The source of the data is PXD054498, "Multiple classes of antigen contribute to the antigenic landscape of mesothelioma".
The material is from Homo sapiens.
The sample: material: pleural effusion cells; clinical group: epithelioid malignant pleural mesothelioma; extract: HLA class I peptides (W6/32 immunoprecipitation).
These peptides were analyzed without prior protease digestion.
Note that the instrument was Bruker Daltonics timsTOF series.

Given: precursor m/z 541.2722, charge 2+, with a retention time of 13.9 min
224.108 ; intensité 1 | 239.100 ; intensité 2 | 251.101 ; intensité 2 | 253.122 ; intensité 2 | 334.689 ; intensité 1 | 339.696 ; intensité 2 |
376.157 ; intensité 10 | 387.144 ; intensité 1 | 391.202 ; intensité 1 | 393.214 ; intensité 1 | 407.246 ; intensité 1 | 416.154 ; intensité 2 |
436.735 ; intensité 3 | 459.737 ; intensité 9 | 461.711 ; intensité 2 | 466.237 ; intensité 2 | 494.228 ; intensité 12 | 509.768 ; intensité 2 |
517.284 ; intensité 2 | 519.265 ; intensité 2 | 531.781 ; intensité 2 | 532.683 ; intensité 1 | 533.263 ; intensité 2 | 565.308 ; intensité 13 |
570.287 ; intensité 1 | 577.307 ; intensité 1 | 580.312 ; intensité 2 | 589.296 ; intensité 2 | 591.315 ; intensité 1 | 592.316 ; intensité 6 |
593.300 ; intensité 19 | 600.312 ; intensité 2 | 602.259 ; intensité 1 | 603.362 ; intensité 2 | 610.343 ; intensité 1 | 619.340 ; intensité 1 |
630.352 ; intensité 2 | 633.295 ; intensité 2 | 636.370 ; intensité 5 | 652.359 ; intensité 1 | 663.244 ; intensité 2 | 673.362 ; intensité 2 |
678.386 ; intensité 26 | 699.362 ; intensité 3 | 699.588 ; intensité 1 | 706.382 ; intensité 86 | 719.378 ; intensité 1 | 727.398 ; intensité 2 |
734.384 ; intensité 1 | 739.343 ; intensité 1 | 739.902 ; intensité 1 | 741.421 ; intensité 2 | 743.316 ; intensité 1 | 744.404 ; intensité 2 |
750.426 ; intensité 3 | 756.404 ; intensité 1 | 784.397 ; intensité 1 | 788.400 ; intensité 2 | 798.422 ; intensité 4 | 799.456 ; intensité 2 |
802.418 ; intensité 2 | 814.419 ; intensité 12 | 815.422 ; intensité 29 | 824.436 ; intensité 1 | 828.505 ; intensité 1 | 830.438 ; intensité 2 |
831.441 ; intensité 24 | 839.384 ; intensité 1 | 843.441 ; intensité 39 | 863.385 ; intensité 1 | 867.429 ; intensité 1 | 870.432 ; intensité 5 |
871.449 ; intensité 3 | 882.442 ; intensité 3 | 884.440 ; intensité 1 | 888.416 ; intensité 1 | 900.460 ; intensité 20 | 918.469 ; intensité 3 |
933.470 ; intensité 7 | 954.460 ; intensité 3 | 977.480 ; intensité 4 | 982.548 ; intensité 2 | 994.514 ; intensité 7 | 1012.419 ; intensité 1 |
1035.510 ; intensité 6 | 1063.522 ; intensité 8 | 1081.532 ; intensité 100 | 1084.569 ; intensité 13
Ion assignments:
239.100,y2+ +GY
376.157,y3+ +H
744.404,y6+ +RVL
831.441,y7+ +S
994.514,y8+ +Y
251.101,b2+ +SY
494.228,b4+ +SR
593.300,b5+ +V
706.382,b6+ +L
843.441,b7+ +H
900.460,b8+ +G
814.419,y7-NH3+
977.480,y8-NH3+
882.442,b8-H2O+
466.237,a4+
565.308,a5+
678.386,a6+
1081.532,p+
Candidate sequences:
1) SYSRVLHGY - 99%
Mods: none; Calculated monoisotopic mass: 1080.5352 Da; Error: -5.0 ppm; Intensity explained: 67%; Bonds covered: 8 of 8; From protein: DDB1- and CUL4-associated factor 12 (DCAF12, Q5T6F0); Observed mass: 1080.530 Da; Order not fixed by the main ion series: none